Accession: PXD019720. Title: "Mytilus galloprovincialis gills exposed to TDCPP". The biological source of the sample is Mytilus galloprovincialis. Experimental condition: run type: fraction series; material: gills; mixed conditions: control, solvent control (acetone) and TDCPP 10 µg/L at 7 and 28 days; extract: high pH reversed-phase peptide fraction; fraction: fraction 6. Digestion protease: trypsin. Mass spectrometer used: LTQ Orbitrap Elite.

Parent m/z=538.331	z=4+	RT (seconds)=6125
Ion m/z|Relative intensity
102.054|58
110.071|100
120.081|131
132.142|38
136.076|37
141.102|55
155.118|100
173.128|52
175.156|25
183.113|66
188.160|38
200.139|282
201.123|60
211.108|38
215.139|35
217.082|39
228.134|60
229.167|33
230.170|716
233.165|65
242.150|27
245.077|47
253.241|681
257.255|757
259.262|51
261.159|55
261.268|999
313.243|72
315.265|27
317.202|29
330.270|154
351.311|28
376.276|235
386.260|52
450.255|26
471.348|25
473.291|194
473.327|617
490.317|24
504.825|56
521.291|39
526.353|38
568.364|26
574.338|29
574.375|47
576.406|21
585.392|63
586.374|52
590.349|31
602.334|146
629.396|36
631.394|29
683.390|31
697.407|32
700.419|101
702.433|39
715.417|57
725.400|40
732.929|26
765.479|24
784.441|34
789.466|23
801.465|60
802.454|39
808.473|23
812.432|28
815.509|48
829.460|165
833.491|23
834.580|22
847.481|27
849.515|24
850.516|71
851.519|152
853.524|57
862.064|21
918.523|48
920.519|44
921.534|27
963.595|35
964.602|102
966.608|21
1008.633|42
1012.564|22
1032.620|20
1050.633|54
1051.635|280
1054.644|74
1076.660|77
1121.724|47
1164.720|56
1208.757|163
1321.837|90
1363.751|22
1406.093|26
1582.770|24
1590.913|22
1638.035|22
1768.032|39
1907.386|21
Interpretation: NLK(+229.16)DELSLSSTK(+229.16)K(+229.16) [0.99]
Modified residues: a TMT 6/10/11-plex tag on K3, a TMT 6/10/11-plex tag on K12 and a TMT 6/10/11-plex tag on K13 | Elemental formula: C86[13C]12H171N20[15N]3O29 | Calculated mass: 2149.2927 Da | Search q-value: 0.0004 | From protein: Mitochondria-eating protein (MGAL_10B062351, A0A8B6E895) | Location: 270-282 | Species: Mytilus galloprovincialis | Neutral mass: 2149.295 Da | Stretches of unproven order: N1-L2, T11-K12
Peak assignments: y1 (376.276); y3 (834.580); y5 (1008.633); y5^2 (504.825); y6 (1121.724); y7 (1208.757); y8 (1321.837); b2 (228.134); b3 (585.392); b4 (700.419); b5 (829.460); b2-17 (211.108); b3-17 (568.364); b4-17 (683.390); b5-17 (812.432); a2 (200.139); a5 (801.465); imm E (102.054); tag ion (230.170)